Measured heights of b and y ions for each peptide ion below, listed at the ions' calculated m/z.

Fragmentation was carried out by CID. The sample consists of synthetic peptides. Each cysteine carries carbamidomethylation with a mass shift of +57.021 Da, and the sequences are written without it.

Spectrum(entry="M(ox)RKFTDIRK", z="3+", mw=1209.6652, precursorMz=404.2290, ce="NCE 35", mz_values=[398.195,390.224,416.298,532.322,340.681,531.325,208.653,290.157,795.382,432.239,632.373,147.113,316.690,579.307], intensity_values=[100,10,10,8,6,6,4,4,4,3,3,2,2,1], ann=["b6^2","y6^2","y3","y8^2","b5^2","y4","y3^2","b4^2","b6","b3","y5","y1","y5^2","b4"])

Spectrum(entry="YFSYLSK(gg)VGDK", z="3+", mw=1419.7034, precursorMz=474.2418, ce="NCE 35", mz_values=[555.793,418.230,311.139,319.161,629.327,374.203,430.745,747.400,330.687,660.367,512.277,262.140,674.318,860.484,561.234,147.113,398.171,502.248,637.806,551.782,580.293,761.350], intensity_values=[100,29,25,23,23,18,17,13,8,8,7,6,6,6,4,3,3,3,3,2,2,2], ann=["y9^2","y4","b2","y3","y10^2","y6^2","y7^2","y6","y5^2","y5","y8^2","y2","b5","y7","b4","y1","b3","b7^2","b10^2","b8^2","b9^2","b6"])

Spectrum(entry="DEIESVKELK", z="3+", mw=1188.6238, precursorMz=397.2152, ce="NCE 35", mz_values=[473.284,245.077,416.742,260.197,352.221,389.239,147.113,358.161,465.724,517.334,130.602], intensity_values=[100,14,11,6,5,5,2,2,2,2,1], ann=["y8^2","b2","y7^2","y2","y6^2","y3","y1","b3","b8^2","y4","y2^2"])